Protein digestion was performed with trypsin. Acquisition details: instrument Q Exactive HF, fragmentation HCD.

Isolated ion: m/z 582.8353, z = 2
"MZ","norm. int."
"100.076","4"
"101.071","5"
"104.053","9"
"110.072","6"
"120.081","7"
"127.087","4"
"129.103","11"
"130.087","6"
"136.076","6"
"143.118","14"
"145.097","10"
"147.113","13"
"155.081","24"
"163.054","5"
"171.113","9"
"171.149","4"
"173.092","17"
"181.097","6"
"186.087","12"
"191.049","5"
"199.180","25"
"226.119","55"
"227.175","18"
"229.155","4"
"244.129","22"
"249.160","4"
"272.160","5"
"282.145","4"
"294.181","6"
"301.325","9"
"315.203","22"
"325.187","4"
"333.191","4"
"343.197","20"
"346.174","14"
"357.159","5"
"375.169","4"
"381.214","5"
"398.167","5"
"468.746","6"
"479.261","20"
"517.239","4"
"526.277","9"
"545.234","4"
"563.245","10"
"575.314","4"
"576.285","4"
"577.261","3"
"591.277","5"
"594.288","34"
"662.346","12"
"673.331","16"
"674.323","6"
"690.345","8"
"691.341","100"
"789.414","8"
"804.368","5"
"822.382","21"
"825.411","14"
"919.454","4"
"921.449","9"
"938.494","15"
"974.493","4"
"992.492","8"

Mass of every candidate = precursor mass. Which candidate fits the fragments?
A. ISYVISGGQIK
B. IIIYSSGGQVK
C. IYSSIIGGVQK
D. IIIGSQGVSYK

Result: B, IIIYSSGGQVK. Ion matches (b and y): 1 for A, 6 for B, 1 for C and 4 for D.

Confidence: 0.99
What each peak is: y1 = 147.113 | y6 = 575.314 | y7 = 662.346 | y8 = 825.411 | y9 = 938.494 | b2 = 227.175 | y1-H2O = 129.103 | y1-NH3 = 130.087 | y2-NH3 = 229.155 | a2 = 199.180 | imm(Q) = 101.071 | imm(Y) = 136.076
Another precursor seems to contribute: ATAVMPDGQFK [z=2] - b2 = 173.092 | b3 = 244.129 | y2 = 294.181 | b4 = 343.197 | y4 = 479.261 | y5 = 594.288 | y6 = 691.341 | y7 = 822.382 | y8 = 921.449 | y9 = 992.492